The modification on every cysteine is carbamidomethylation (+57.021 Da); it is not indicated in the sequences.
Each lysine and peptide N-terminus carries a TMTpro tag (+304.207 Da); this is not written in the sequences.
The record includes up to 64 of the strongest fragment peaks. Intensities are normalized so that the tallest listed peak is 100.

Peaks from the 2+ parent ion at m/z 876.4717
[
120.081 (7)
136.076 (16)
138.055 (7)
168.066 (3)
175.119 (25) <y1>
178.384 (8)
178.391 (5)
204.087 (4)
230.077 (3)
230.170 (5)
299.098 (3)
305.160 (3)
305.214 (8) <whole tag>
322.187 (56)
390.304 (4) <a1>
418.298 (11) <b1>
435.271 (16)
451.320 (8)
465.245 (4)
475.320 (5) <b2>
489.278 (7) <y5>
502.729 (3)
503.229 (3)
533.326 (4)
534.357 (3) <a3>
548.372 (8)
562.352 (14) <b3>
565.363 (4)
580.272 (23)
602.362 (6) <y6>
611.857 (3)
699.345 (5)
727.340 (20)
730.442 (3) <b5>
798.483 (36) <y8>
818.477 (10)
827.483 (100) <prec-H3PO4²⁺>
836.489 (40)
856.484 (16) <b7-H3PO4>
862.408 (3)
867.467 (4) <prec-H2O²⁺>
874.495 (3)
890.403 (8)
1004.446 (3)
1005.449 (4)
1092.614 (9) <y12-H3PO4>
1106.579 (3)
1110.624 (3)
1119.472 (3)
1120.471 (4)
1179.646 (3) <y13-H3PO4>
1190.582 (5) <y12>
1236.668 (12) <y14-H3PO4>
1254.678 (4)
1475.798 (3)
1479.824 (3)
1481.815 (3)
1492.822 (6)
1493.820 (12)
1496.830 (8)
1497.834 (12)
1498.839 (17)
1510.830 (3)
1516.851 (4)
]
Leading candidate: LGSPAGS[Phospho]PVLGISGR
Estimated confidence: 99%
Alternatives: n/a
Chemical formula: C67[13C]7H128N19[15N]2O25P; Error: -0.9 ppm; Explained intensity: 42%; Bonds covered: 8 of 14; Protein match: Diacylglycerol kinase theta (Dgkq, Q6P5E8); Position in protein: 20-34; Taxon: Mus musculus; Precursor neutral mass: 1750.929 Da

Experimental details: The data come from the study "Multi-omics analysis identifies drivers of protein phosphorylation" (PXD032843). The material is from Mus musculus. Recorded for this sample: strain: Collaborative Cross strains (mixed in multiplex); material: kidney; treatment: fasted 6 hours; extract: Fe-NTA phosphopeptide enrichment; multiplexed samples: male and female mice of 58 Collaborative Cross strains plus pooled reference. Cleavage enzyme: trypsin. Ion dissociation was performed by HCD.